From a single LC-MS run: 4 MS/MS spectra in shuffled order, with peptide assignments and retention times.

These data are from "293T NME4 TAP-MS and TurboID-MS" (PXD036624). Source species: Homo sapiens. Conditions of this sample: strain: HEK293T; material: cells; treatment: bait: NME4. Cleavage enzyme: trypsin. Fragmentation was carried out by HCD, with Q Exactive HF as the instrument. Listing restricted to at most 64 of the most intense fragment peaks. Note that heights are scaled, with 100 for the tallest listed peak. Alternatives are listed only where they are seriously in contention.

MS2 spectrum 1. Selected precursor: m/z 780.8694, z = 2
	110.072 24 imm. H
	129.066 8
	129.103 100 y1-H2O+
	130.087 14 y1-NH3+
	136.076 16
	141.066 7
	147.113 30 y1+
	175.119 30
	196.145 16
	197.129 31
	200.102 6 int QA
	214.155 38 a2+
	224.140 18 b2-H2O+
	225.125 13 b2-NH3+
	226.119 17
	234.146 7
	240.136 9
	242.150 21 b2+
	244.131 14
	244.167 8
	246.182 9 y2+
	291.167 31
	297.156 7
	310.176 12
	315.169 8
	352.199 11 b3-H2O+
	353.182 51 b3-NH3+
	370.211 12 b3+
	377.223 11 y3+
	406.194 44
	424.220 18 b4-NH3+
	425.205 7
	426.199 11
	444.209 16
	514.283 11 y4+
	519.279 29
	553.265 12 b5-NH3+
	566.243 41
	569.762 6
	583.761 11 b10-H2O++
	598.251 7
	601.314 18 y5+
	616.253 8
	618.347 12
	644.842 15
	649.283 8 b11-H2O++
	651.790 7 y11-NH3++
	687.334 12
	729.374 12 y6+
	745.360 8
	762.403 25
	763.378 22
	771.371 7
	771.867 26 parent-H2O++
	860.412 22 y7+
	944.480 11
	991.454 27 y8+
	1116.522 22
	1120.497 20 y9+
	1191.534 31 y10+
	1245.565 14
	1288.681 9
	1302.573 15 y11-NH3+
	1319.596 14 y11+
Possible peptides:
  QLQAEMMQSHMVK [0.99]
RT (min): 18.3

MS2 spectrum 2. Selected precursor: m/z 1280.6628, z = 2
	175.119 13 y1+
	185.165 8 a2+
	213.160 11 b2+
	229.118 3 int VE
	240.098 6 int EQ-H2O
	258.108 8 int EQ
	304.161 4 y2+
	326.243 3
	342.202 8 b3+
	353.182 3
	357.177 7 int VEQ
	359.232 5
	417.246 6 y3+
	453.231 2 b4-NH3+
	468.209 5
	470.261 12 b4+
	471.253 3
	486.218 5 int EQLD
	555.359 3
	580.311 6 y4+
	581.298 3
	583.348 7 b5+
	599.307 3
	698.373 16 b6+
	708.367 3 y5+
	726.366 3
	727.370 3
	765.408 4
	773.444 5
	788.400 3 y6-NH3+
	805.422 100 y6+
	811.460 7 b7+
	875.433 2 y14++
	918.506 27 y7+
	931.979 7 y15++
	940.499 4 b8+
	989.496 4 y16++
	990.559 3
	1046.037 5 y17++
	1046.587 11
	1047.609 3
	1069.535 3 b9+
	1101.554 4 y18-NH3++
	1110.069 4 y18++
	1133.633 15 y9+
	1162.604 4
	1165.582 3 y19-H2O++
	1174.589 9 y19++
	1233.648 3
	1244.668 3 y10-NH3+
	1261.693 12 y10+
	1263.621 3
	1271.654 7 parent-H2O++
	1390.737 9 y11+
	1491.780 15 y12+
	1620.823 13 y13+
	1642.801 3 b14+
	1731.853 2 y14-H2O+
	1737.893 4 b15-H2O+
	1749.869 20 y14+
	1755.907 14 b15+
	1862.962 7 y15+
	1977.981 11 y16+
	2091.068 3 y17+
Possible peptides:
  LVEQLDIEETEQSKLPQYLER [0.99]
RT (min): 42.5

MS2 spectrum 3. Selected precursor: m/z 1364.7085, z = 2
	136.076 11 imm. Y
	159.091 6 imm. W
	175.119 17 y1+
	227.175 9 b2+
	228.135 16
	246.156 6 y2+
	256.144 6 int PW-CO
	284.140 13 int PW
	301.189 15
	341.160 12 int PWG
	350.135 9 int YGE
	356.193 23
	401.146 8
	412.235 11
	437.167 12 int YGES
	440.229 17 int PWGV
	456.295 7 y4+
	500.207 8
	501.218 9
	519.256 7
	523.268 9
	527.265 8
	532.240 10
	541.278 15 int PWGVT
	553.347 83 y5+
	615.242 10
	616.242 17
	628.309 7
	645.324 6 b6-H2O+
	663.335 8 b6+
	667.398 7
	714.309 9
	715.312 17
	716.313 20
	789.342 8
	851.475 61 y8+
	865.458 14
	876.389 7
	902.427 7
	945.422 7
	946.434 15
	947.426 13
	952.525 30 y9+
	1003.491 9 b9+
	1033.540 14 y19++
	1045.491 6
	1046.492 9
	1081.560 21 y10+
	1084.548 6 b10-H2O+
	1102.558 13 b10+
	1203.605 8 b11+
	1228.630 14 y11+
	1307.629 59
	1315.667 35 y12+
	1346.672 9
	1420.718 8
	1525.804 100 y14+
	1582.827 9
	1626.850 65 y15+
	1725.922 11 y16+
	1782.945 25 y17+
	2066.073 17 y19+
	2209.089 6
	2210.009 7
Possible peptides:
  LLYGESPWGVTPISFETPSNPPLAR [0.99]
RT (min): 58.6

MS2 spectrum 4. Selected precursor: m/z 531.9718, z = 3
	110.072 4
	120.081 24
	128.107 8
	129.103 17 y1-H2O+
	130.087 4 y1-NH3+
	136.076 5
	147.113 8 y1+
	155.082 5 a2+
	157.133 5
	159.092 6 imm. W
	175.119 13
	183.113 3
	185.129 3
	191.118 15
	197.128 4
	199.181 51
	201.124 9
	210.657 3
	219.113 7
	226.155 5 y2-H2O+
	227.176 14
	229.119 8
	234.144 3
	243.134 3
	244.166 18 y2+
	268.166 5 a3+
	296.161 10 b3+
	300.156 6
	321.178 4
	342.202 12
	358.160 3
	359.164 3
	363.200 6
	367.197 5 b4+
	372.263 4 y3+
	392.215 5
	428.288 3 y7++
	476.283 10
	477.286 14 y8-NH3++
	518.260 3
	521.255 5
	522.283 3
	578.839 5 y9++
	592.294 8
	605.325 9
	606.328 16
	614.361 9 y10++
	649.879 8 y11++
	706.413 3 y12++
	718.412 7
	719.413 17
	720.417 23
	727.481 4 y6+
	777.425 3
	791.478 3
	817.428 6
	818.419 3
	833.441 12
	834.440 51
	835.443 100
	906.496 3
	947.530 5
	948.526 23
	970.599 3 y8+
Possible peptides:
  [-17.0265]-QALAAWDKELIKPK [0.99]
RT (min): 36.0